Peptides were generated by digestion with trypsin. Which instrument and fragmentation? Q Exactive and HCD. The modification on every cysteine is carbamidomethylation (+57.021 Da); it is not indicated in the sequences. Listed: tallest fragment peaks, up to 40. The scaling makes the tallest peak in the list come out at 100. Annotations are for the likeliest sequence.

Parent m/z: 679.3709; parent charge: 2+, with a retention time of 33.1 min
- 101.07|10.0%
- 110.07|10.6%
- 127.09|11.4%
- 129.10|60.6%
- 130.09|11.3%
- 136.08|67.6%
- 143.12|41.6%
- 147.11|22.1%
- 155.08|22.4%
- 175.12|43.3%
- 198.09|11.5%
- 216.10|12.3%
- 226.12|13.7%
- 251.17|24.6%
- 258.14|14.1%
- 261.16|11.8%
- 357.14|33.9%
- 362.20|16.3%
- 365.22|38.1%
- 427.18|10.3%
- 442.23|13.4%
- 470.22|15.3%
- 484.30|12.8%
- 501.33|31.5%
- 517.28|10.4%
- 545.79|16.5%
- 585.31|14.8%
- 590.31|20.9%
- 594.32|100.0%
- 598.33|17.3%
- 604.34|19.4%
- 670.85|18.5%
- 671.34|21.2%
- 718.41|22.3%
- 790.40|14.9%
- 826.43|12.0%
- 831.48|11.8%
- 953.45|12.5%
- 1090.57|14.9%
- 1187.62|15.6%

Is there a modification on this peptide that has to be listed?
No, nothing to report.

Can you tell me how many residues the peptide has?
13 amino acid residues.

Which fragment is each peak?
147.11 (y(1) +K), 261.16 (y(2) +N), 362.20 (y(3) +T), 590.31 (y(5) +VE), 718.41 (y(6) +K), 831.48 (y(7) +I), 517.28 (y(9)(2+) +SD), 1090.57 (y(10) +G), 545.79 (y(10)(2+)), 1187.62 (y(11) +P), 594.32 (y(11)(2+)), 129.10 (y(1)-18), 130.09 (y(1)-17), 585.31 (y(11)-18(2+)), 143.12 (a(2)), 670.85 (precursor-17(2+)), 357.14 (PGSD internal), 470.22 (PGSDI internal)

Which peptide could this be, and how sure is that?
GIPGSDIKVETNK (confident, 99%)

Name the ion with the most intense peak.
You are looking at y(11)(2+) at m/z 594.32, which corresponds to the last 11 residues (PGSDIKVETNK), charge 2+.

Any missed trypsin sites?
After K8; 1 in total.